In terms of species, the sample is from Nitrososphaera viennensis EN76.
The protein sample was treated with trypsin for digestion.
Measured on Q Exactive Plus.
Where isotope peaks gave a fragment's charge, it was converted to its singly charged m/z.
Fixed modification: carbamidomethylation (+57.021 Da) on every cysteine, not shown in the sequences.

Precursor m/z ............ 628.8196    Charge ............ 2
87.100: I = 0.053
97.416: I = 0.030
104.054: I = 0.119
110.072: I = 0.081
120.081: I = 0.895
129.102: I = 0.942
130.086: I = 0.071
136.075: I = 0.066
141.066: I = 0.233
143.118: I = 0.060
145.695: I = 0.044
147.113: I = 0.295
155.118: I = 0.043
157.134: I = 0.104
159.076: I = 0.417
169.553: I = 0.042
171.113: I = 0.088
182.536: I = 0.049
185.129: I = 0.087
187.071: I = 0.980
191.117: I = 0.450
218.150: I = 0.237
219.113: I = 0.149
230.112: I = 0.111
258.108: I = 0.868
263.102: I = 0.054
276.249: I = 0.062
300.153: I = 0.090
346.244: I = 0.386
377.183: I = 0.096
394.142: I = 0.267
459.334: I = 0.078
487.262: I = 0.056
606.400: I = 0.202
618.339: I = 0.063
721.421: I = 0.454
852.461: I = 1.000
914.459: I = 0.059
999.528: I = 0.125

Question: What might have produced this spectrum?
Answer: ADAFMDFIKAK
Chance of being right: 0.99

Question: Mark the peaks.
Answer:
mz,ion
104.054,imm(M)
120.081,imm(F)
129.102,y1-H2O
130.086,y1-NH3
147.113,y1
159.076,a2
187.071,b2
191.117,int(AF-CO)
218.150,y2
219.113,int(AF)
230.112,a3
258.108,b3
263.102,int(DF)
346.244,y3
394.142,int(FMD)
459.334,y4
606.400,y5
721.421,y6
852.461,y7
999.528,y8